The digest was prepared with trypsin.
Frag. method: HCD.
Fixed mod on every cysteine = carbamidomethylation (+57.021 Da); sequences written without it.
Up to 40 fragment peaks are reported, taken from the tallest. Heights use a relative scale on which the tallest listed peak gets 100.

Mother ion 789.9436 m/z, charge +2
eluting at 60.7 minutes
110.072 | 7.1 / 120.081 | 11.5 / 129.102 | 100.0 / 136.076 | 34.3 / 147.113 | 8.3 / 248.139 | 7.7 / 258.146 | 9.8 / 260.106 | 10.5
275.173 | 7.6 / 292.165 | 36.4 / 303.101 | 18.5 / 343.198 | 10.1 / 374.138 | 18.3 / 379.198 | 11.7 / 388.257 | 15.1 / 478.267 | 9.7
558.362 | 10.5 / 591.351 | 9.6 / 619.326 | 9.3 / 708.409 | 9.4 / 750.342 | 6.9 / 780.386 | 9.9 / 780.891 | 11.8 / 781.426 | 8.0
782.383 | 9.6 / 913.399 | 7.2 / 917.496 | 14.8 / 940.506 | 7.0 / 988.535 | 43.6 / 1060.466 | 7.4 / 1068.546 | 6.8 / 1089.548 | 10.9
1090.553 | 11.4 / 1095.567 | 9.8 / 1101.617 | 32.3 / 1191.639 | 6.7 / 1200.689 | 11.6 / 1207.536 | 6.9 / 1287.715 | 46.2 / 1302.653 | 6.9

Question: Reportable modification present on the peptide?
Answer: No, nothing to report.

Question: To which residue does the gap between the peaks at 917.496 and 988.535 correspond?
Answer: Gap of 71.039 observed, consistent with residue mass 71.037 for alanine (A).

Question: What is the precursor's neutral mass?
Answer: 1577.873 Da, from (m/z − 1.00728) × 2.

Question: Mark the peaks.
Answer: y1-H2O = 129.102 | imm. Y = 136.076 | y1 = 147.113 | y2-NH3 = 258.146 | y2 = 275.173 | b2 = 292.165 | b3 = 379.198 | y3 = 388.257 | b4 = 478.267 | y5 = 558.362 | b5 = 591.351 | y13(2+) = 708.409 | precursor-NH3(2+) = 781.426 | y8 = 917.496 | y9 = 988.535 | y10 = 1101.617 | b11 = 1191.639 | y11 = 1200.689 | y12 = 1287.715

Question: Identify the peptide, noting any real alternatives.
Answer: YKSVLAETEGILQK
Estimated confidence: almost certain
Other candidates: none

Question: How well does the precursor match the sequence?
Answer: Taking 789.9405 as the calculated m/z, the error equals +3.9 ppm.

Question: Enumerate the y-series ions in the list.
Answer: y1, y2, y3, y5, y8, y9, y10, y11, y12 and y13.

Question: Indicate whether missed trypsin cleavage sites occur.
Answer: 1, C-terminal to K2.